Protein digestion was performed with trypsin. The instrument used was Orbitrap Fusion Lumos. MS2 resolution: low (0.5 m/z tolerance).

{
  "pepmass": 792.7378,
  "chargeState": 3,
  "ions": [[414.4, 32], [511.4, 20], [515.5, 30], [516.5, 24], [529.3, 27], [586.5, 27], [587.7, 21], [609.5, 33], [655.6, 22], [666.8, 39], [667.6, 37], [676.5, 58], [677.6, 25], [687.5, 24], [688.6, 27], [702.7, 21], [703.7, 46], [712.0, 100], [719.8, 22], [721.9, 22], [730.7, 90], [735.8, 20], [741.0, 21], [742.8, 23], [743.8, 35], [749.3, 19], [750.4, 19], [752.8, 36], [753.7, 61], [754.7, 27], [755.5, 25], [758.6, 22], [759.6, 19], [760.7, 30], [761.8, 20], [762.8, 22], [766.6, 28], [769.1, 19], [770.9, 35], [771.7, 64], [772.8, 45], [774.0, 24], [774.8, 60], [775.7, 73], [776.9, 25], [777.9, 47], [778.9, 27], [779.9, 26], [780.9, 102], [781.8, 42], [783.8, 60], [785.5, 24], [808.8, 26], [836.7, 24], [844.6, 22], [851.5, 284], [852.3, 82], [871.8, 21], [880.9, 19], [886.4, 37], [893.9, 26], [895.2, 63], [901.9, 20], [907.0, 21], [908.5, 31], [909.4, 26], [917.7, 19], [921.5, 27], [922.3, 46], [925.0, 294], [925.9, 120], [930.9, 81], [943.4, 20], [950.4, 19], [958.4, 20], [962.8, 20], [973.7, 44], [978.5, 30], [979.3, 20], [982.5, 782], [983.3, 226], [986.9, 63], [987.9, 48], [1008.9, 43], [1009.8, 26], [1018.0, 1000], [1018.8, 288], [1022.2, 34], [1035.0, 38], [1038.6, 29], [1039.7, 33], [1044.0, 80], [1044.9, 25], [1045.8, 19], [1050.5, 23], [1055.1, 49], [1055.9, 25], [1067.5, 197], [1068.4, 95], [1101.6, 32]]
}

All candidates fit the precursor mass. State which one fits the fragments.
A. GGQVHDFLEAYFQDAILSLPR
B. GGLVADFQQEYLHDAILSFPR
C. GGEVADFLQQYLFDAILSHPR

Choice C, GGEVADFLQQYLFDAILSHPR. b and y ion matches: 8 for A, 6 for B and 15 for C.

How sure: 0.95
Marked peaks: 529.3: b6; 712.0: y18+++; 730.7: y12++; 851.5: y14++; 908.5: y8; 925.0: y15++; 982.5: y16++; 1067.5: y18++